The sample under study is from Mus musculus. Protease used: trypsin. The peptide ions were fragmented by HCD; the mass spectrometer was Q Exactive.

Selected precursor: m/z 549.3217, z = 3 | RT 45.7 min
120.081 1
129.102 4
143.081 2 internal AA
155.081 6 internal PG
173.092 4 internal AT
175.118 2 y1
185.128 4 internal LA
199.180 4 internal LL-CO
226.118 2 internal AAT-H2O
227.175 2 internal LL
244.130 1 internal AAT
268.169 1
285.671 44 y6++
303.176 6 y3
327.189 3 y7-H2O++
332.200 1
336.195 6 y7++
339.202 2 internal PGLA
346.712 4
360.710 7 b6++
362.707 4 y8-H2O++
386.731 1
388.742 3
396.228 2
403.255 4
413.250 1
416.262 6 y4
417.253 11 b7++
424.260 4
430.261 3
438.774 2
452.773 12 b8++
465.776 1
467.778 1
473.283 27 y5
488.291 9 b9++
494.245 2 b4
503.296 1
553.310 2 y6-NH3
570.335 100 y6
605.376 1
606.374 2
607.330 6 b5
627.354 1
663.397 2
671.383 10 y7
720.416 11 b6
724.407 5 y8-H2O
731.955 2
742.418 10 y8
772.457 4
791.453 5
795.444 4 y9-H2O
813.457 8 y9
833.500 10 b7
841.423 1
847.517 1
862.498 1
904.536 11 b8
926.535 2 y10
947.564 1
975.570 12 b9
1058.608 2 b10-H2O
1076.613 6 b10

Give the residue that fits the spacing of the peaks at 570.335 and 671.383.
The residue matching the gap of 101.048 is threonine (T), residue mass 101.048.

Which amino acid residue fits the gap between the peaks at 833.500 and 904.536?
That is a gap of 71.036, so it matches alanine (A) (residue mass 71.037).

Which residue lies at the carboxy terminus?
Arginine (R).

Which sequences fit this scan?
GK[GG]GHLLLAATPGLAGR
Estimated confidence: very strong